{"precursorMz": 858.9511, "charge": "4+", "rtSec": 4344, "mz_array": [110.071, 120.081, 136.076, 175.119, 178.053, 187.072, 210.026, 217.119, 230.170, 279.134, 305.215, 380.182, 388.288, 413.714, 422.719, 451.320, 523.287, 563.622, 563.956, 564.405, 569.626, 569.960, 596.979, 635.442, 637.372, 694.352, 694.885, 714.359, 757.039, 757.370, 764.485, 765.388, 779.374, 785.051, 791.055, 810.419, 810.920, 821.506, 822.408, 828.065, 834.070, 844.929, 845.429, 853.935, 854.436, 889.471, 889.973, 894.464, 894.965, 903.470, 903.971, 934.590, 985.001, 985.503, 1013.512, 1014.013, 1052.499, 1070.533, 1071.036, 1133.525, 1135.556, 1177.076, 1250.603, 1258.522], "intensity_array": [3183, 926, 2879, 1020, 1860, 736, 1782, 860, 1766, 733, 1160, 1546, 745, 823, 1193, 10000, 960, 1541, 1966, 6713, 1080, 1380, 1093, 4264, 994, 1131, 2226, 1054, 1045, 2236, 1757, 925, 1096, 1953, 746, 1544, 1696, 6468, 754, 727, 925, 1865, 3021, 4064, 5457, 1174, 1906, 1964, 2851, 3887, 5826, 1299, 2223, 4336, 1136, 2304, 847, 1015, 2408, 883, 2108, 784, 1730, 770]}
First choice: [TMTpro]-ALSAGYRHIDC[Carbamidomethyl]ASVYGNETEIGEALK[TMTpro] (confidence 0.99)
Molecular formula: C137[13C]14H240N36[15N]4O48S | Monoisotopic mass: 3431.7640 Da | Precursor mass error: +3.3 ppm | Intensity explained: 71% | Bonds covered: 15 of 25 | Precursor neutral mass: 3431.775 Da | Specificity: one end was not made by the enzyme | Order not fixed by the main ion series: A1-I9, C11-A12, T19-E20
What each peak is: 451.32 y1, 564.41 y2, 635.44 y3, 764.49 y4, 821.51 y5, 934.59 y6, 637.37 b9++, 694.89 b10++, 810.42 b12++, 853.94 b13++, 569.63 b13+++, 903.47 b14++, 985.00 b15++, 1013.51 b16++, 1070.53 b17++, 757.04 b18+++, 1014.01 y16-H2O++, 844.93 b13-H2O++, 845.43 b13-NH3++, 894.46 b14-H2O++, 1177.08 b19-NH3++, 187.07 int. GE, 110.07 imm. H, 136.08 imm. Y, 305.22 tag ion, 569.96 b13+++ iso1, 757.37 b18+++ iso1, 810.92 b12++ iso1, 854.44 b13++ iso1, 894.97 b14-H2O++ iso1, 903.97 b14++ iso1, 985.50 b15++ iso1, 1071.04 b17++ iso1

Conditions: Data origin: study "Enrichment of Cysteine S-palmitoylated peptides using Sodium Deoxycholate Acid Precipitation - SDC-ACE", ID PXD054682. The study's record names Acyrthosiphon pisum and Mus musculus. Conditions of this sample: material: tissue membrane protein fraction (pooled TMT mix of six tissues); tmt channels: kidney, heart, brain, liver, brown adipose tissue, white adipose tissue (2 replicates each), tissue mixture; extract: SDC-ACE enriched de-palmitoylated peptides; method: TMTpro labelling, high pH RP fractionation, Orbitrap Exploris 480, HCD; fraction: high pH fraction 05. Protease for the digest: trypsin. Method used for fragmentation: HCD.